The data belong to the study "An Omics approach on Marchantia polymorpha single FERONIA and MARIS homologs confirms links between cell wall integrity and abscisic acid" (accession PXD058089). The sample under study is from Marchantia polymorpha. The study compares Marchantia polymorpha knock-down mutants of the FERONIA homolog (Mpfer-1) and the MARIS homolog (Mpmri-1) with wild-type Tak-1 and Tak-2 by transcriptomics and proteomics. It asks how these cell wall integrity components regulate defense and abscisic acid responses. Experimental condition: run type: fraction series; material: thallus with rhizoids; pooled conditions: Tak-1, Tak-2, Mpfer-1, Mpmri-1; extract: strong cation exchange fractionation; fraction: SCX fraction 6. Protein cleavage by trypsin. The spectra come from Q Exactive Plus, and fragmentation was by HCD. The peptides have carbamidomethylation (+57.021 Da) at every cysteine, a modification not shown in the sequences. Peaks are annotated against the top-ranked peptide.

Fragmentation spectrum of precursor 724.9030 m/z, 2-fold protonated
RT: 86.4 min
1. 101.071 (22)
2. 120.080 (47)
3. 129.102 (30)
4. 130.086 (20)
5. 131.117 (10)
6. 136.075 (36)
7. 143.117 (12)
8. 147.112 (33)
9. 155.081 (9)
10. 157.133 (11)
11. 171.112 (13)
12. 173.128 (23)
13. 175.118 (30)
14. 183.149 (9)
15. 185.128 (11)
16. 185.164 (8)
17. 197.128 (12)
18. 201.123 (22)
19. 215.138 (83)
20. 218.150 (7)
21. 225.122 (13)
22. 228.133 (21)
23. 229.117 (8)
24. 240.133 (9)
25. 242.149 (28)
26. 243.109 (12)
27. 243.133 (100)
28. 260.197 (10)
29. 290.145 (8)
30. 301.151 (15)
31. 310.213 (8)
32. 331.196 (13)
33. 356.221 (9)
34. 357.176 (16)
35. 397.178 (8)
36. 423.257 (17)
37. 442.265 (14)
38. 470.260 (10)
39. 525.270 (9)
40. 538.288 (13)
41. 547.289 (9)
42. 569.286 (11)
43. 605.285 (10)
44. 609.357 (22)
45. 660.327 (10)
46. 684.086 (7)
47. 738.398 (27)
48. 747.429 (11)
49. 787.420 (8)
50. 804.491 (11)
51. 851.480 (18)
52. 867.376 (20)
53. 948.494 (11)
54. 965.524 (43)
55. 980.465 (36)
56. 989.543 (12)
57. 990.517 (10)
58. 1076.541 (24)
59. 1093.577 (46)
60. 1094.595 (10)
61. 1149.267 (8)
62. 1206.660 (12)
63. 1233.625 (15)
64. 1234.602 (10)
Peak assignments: {"Imm-Q": 101.071, "y1-H2O": 129.102, "y1-NH3": 130.086, "Imm-Y": 136.075, "y1": 147.112, "a2": 215.138, "b2-H2O": 225.122, "int NL": 228.133, "int IQ": 242.149, "int QN": 243.109, "b2": 243.133, "y2": 260.197, "y3": 423.257, "y9-H2O^2": 538.288, "y9^2": 547.289, "y5": 609.357, "y6": 738.398, "y7": 851.480, "y8-NH3": 948.494, "y8": 965.524, "y9": 1093.577, "y10": 1206.660}
Peptide call: ELIQNLESVYLK
How sure: secure, 99%
Also possible: none
Elemental formula: C66H109N15O21
Mass error: -0.6 ppm
Backbone bonds with an ion: 9 of 11
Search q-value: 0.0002
Observed mass: 1447.791 Da
Order taken from the database: E1-L2, S8-V9
Probably mixed in: ADLGIIFDTDVDR/2 at m/z 725.36, with y1 175.118, y2 290.145, b4 357.176, b5 470.260, y5 605.285, y7 867.376, y8 980.465